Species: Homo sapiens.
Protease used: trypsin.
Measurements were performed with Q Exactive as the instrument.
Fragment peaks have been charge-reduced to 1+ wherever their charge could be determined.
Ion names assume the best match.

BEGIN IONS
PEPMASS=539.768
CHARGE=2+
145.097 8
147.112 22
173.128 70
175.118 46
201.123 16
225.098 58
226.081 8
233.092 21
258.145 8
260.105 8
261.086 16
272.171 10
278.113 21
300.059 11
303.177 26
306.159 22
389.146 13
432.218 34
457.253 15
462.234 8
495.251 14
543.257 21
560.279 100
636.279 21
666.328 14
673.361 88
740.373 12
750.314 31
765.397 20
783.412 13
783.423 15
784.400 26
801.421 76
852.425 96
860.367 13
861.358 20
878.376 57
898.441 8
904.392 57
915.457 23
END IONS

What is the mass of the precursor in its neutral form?
The m/z less the proton mass (1.00728), all multiplied by 2, is 1077.521 Da.

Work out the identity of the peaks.
y1	175.12
y2	303.18
y3	432.22
y4	560.28
y5	673.36
y6	801.42
y7	915.46
b2	278.11
y4-NH3	543.26
y6-H2O	783.41
y6-NH3	784.40
y7-NH3	898.44
b2-H2O	260.11
b2-NH3	261.09
b3-NH3	389.15

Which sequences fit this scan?
YNQLQEQR (99%)